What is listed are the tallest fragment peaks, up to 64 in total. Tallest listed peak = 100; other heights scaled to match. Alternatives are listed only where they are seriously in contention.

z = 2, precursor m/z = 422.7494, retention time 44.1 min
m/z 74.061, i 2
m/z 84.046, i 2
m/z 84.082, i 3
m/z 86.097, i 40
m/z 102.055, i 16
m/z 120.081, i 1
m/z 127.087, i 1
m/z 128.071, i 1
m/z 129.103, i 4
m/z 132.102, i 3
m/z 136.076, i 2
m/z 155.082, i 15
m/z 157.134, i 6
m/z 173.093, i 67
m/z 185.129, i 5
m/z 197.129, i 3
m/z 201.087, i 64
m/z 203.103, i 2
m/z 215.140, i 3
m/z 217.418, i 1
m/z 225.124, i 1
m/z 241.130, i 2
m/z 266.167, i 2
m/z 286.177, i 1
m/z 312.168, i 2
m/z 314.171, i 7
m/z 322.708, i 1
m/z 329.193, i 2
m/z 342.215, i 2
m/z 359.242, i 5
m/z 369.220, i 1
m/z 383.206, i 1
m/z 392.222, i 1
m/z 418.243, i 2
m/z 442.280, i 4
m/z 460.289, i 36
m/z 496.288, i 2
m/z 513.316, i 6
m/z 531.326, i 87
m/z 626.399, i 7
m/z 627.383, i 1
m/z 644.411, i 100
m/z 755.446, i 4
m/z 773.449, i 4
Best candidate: AELATRAI [0.65]; AELATRAL [0.30]
The sequence fits with Ile and with Leu.
Precursor neutral mass: 843.484 Da
Annotation for the first candidate: 132.10 [y(1)], 359.24 [y(3)], 460.29 [y(4)], 531.33 [y(5)], 266.17 [y(5)^2], 644.41 [y(6)], 322.71 [y(6)^2], 773.45 [y(7)], 201.09 [b(2)], 314.17 [b(3)], 185.13 [y(2)-18], 342.22 [y(3)-17], 442.28 [y(4)-18], 513.32 [y(5)-18], 626.40 [y(6)-18], 627.38 [y(6)-17], 755.45 [y(7)-18], 173.09 [a(2)], 286.18 [a(3)], 329.19 [ATR internal], 74.06 [immonium T], 84.05 [immonium E-18], 86.10 [immonium L/I], 102.06 [immonium E]

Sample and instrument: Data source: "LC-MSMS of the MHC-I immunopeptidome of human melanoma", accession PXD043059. Source organism: Homo sapiens. Recorded for this sample: extract: MHC class I immunoprecipitated peptides. No enzymatic digestion preceded the measurement of these peptides. The data come from orbitrap.